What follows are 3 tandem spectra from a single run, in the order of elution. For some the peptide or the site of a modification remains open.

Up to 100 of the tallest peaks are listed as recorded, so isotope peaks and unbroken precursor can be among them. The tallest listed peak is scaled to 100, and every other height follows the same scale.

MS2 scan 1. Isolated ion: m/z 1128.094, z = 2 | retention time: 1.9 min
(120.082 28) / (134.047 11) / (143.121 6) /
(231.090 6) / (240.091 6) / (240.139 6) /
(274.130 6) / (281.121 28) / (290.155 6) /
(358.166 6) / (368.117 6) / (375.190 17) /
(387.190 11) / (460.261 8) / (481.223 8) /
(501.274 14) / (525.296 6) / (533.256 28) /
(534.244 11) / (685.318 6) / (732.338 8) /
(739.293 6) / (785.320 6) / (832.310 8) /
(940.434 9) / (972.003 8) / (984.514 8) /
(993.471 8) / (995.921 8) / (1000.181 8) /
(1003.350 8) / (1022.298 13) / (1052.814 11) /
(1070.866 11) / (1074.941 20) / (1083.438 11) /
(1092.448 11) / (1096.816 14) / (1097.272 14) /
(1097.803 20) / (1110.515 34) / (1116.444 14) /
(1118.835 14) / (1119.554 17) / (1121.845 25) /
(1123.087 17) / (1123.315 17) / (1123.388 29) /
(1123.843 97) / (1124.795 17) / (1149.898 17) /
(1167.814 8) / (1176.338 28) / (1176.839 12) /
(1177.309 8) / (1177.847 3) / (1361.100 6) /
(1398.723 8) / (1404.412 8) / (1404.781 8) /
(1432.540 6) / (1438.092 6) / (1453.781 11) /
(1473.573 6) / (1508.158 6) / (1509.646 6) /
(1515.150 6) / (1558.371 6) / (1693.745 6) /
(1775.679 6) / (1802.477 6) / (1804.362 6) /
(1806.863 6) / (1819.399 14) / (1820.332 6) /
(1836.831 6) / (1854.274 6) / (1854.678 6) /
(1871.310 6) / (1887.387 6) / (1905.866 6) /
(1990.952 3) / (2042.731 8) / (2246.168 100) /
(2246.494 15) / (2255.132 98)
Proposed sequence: unassigned
Observed mass: 2254.173 Da

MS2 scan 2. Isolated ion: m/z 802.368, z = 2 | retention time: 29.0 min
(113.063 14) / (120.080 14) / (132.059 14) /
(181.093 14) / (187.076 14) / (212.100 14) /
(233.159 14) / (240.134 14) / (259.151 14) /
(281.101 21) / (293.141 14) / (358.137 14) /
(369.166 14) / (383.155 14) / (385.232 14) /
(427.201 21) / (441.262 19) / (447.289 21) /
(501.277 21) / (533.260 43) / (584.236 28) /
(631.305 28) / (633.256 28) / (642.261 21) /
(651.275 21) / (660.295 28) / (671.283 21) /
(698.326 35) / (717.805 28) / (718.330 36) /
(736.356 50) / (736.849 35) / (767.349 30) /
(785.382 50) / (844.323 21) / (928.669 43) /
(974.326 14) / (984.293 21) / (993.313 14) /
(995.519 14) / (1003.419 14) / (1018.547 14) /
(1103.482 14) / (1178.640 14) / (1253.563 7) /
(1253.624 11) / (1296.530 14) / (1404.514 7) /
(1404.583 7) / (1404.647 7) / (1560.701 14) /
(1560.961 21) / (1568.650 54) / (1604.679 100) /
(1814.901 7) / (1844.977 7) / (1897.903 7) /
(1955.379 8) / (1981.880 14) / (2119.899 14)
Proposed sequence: none found
Observed mass: 1602.721 Da

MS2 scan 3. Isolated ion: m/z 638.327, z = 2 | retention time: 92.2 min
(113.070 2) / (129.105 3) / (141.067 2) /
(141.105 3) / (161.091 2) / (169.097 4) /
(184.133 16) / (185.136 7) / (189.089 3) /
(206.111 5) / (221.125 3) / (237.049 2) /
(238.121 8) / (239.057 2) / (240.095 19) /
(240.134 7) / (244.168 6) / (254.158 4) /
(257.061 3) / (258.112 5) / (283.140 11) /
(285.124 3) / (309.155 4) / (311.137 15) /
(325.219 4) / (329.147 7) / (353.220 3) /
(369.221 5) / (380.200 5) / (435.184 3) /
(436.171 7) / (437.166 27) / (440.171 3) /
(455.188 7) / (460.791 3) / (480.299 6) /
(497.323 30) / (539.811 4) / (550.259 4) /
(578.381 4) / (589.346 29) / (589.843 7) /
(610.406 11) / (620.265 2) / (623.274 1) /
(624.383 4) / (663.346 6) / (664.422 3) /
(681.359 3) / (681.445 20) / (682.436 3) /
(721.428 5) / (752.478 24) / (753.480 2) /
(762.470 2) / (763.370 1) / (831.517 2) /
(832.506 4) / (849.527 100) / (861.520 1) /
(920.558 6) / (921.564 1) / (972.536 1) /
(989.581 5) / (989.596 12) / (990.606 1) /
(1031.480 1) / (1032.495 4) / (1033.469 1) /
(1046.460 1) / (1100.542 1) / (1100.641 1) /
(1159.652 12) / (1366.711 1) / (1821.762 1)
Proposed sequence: STS[Phospho]APAALPRPK [fairly confident, 90%]
Monoisotopic mass: 1274.6384 Da
Bond coverage: 8 of 11
Observed mass: 1274.639 Da
Interpreted peaks:
849.527 y8
497.323 y4
589.346 precursor-98^2
752.478 y7
681.445 y6
989.596 y10-98
610.406 y5
240.134 internal APA
329.147 b4-98
589.843 precursor-98^2+i
480.299 y4-17
920.558 y9
244.168 y2
258.112 b3-98
832.506 y8-17
169.097 internal AP
1032.495 b10
141.105 internal AP-28
189.089 b2
460.791 y9^2
664.422 y6-17
681.359 b8-98
353.220 internal PAAL
753.480 y7+i
161.091 a2
990.606 y10-98+i
921.564 y9+i

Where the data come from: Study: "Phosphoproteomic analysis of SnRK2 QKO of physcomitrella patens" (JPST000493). Sample details: organism: Physcomitrella patens. Cleaved with trypsin. Source instrument: TripleTOF 5600.